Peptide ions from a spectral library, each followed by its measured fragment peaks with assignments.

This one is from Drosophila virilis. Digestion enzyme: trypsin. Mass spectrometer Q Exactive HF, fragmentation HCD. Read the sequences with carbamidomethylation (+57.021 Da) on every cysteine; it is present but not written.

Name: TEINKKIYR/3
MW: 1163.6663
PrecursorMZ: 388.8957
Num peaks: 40
84.045 19 imm E-H2O
84.082 20 imm K-NH3
86.097 46 imm L/I
102.056 41 imm E
111.045 16
115.087 95
120.081 11
123.726 11
129.055 24
129.103 92
140.070 13
142.028 10
143.082 64
147.111 9
147.708 10
177.981 9
201.090 11
203.103 42 a2
209.091 12
218.422 13
226.119 22
231.098 20 b2
261.156 66
262.056 13
303.436 67
311.000 12
316.695 11
338.184 15 y2
343.664 11
355.070 47
359.170 12
403.246 11
411.252 10 y6²⁺
437.853 12
451.267 17 y3
467.797 39 y7²⁺
505.278 100
579.362 24 y4
616.307 14
1101.405 12
Probability correct: 0.99